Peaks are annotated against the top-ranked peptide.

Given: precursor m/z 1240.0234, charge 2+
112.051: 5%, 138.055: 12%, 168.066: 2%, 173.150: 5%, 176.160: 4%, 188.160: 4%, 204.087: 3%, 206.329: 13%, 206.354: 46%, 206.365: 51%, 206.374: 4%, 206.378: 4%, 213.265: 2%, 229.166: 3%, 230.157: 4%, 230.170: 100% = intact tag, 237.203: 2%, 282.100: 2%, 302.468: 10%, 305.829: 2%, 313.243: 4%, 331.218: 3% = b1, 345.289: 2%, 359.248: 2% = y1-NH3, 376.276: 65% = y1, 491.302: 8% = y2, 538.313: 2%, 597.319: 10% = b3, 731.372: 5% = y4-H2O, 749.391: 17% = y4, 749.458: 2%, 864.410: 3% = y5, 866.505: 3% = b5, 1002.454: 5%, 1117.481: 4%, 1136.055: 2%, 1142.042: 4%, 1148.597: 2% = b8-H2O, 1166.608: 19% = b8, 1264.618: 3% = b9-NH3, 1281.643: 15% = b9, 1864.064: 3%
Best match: [TMT6plex]-THELRQGDDS[Phospho]S[Phospho]DEEDK[TMT6plex], 99%
Formula: C88[13C]8H155N25[15N]2O45P2; Monoisotopic mass: 2478.0355 Da; Precursor mass error: -1.3 ppm; Matched intensity: 55%; Cleavages seen: 9 of 15; Species: Homo sapiens; Stretches of unproven order: H2-E3, L4-R5, Q6-D8

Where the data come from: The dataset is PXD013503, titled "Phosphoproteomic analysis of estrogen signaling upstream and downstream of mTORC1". The sample originates from Homo sapiens. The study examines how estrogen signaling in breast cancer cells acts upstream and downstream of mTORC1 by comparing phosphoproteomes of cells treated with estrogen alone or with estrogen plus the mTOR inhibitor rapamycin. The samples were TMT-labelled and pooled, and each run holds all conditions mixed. Sample conditions: strain: MCF-7; material: cells; mixed conditions: estrogen; estrogen plus rapamycin. The instrument used was Q Exactive.